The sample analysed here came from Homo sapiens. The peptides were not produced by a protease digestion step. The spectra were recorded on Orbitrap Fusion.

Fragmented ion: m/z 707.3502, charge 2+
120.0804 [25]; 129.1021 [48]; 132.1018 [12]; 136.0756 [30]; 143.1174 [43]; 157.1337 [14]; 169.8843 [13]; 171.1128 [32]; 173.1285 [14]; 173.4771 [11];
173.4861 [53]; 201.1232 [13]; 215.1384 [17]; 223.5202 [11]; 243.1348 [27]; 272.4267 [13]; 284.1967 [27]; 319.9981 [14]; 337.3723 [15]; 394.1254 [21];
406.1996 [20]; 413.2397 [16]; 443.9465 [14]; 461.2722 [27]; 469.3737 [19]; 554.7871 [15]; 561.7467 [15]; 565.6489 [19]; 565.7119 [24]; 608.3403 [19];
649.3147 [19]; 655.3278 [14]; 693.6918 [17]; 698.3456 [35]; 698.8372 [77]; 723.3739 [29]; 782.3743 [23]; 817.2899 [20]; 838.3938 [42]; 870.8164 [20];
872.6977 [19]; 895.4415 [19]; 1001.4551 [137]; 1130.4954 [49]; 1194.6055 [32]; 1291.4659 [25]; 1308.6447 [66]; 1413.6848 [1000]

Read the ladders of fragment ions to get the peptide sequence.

Precursor m/z 707.3502, charge 2+, neutral mass 1412.686 Da.

y series (read from the C-terminus; start 19.018, water plus a proton):
y 461.2722: +442.2544 = a stretch that the mass alone does not identify
y 608.3403: +147.0681 = F
y 723.3739: +115.0336 = D
y 838.3938: +115.0199 = D
y 1001.4551: +163.0613 = Y
y 1130.4954: +129.0403 = E
From the end of the y ladder to the whole peptide (MH+): 283.20 = a stretch that the mass alone does not identify

b series, N-terminal residue first, counted from a proton (1.007):
b2 171.1128: +170.1055 = a gap (could be A + V, or G + L/I, in either order)
b3 284.1967: +113.0839 = L/I
b4 413.2397: +129.0430 = E
b 1194.6055: +781.3658 = a stretch that the mass alone does not identify
b 1308.6447: +114.0392 = N
Interval from the last b ion to the full peptide (MH+ less H2O): 87.04 = S

Joining the ladders at b 1194.6055 and y 461.2722: 241.18 = a gap (could be K + L/I, in either order)

So far the sequence reads [170.1055 Da]LEYDDF[241.18 Da]NS, with masses in place of the unread parts. Read L as L or I.

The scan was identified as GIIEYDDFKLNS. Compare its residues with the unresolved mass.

170.1055 Da is GI, whose residues add up to 170.106.
241.18 Da is KL, whose residues add up to 241.179.
Its calculated mass is 1412.682 Da, and the precursor gives 1412.686.

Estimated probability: 99%
Ions assigned: 120.0804 imm(F) | 136.0756 imm(Y) | 143.1174 a2 | 171.1128 b2 | 284.1967 b3 | 394.1254 int YDD | 406.1996 int IEY | 413.2397 b4 | 461.2722 y4 | 608.3403 y5 | 698.3456 precursor-H2O++ | 698.8372 precursor-NH3++ | 723.3739 y6 | 838.3938 y7 | 1001.4551 y8 | 1130.4954 y9 | 1194.6055 b10 | 1308.6447 b11 | 1413.6848 precursor